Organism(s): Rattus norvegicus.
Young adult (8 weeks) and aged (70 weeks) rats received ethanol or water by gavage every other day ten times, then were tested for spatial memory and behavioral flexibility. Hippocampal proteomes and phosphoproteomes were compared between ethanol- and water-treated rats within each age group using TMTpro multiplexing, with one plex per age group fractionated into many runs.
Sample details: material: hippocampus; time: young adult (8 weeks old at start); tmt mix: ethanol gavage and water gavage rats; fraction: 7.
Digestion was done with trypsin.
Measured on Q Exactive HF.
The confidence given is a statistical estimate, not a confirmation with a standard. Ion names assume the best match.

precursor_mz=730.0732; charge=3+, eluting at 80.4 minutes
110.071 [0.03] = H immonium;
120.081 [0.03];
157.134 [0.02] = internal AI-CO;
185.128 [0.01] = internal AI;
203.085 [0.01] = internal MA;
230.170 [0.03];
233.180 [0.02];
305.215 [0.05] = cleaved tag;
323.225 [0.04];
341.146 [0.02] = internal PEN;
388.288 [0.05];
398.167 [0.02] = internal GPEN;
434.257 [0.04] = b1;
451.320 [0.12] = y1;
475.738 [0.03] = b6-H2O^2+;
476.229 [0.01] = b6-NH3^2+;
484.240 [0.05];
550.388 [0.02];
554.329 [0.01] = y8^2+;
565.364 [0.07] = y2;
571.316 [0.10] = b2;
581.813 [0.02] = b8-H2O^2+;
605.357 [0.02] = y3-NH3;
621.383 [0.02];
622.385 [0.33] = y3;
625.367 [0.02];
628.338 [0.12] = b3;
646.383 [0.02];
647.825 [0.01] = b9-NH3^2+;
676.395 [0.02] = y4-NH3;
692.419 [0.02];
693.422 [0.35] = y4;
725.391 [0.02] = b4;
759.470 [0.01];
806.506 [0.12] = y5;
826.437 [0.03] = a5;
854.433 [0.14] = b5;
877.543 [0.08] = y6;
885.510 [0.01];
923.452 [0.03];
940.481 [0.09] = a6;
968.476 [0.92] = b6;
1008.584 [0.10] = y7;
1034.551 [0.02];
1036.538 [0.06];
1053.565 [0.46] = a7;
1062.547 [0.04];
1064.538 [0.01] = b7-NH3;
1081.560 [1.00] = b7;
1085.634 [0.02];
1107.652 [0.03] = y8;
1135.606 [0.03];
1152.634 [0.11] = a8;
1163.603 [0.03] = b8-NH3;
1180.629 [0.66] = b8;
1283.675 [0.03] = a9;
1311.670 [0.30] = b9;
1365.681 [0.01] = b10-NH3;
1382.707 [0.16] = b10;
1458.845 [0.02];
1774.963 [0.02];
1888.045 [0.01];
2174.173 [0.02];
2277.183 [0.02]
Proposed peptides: {"[TMTpro]-EHGPENIVMAIAGNK[TMTpro]": 0.99}
Modifications: a TMTpro tag on the N-terminus and a TMTpro tag on K15 | Formula: C83[13C]14H160N22[15N]4O28S | Calculated monoisotopic mass: 2187.1967 Da | Share of listed intensity explained: 90% | Protein match: Ras-related protein Rab-31 (Rab31, Q6GQP4) | Location: 106-120 | Measured neutral mass: 2187.198 Da